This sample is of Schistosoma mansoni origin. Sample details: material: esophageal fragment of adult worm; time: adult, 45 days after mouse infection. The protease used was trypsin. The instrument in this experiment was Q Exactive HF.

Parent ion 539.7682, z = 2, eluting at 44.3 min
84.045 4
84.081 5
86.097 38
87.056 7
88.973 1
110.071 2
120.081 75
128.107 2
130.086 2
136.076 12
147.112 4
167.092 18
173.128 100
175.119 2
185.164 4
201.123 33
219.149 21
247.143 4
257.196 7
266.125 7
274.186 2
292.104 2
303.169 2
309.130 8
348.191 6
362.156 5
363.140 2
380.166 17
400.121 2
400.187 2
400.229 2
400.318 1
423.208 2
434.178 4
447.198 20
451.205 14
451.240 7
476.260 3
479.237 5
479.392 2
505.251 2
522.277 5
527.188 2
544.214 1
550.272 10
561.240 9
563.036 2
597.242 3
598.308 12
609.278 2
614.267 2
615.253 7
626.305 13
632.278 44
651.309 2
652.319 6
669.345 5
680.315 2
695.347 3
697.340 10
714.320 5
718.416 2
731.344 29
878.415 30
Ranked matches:
1. SLFVANH[Carbamidomethyl]AY (0.70)
2. something else (0.30)
Fragment annotation: 447.198 -> y3 | 561.240 -> y4 | 632.278 -> y5 | 731.344 -> y6 | 878.415 -> y7 | 201.123 -> b2 | 348.191 -> b3 | 544.214 -> y4-NH3 | 615.253 -> y5-NH3 | 714.320 -> y6-NH3 | 173.128 -> a2 | 219.149 -> FV-CO internal | 247.143 -> FV internal | 266.125 -> H[Carbamidomethyl]A internal | 309.130 -> NH[Carbamidomethyl] internal | 380.166 -> ANH[Carbamidomethyl] internal | 451.205 -> ANH[Carbamidomethyl]A internal | 479.237 -> VANH[Carbamidomethyl] internal | 86.097 -> imm L/I | 87.056 -> imm N | 110.071 -> imm H | 120.081 -> imm F | 136.076 -> imm Y